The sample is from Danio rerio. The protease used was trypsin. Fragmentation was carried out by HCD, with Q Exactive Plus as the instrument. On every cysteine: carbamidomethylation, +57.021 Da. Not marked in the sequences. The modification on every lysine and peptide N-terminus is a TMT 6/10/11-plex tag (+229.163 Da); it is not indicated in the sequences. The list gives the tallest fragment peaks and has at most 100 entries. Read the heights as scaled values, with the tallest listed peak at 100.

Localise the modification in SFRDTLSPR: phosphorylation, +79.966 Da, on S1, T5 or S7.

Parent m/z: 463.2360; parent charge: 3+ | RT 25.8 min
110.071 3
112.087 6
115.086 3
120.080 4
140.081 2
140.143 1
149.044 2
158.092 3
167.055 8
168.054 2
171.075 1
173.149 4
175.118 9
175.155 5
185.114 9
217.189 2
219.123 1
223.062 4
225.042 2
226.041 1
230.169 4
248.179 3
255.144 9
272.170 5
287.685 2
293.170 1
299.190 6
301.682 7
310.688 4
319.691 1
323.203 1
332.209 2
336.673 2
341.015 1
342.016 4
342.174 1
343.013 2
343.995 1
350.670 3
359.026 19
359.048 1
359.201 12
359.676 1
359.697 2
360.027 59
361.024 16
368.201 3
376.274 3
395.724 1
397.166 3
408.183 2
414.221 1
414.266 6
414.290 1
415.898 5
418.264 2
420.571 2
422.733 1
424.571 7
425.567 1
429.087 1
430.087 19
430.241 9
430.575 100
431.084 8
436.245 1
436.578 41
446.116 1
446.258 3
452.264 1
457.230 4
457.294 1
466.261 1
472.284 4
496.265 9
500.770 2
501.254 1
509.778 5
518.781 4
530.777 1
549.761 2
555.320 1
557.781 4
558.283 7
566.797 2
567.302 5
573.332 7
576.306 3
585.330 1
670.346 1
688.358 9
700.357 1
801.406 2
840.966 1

The modified residue is S1: S(+79.97)FRDTLSPR. The assignment to S1 agrees with y8++ at 496.265, y5 at 573.332 and y6 at 688.358, while the assignment to T5 does not. y8++ at 496.265, y5 at 573.332 and y6 at 688.358 can be explained by S1 but not by S7.

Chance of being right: 99%
Peak labels:
Imm-R-NH3: 112.087
Imm-F: 120.080
y1-NH3: 158.092
y1: 175.118
cleaved tag: 230.169
y2-NH3: 255.144
y2: 272.170
b3-H3PO4++: 301.682
y3-NH3: 342.174
b3++: 350.670
y3: 359.201
b1: 397.166
b4++: 408.183
y7-NH3++: 414.221
y7++: 422.733
parent-H3PO4+++: 430.575
b2-H3PO4: 446.258
parent-H2O+++: 457.230
b6-H3PO4++: 466.261
y4: 472.284
y8++: 496.265
b7-H3PO4++: 509.778
b7-H2O++: 549.761
y5-H2O: 555.320
y5: 573.332
y6-H2O: 670.346
y6: 688.358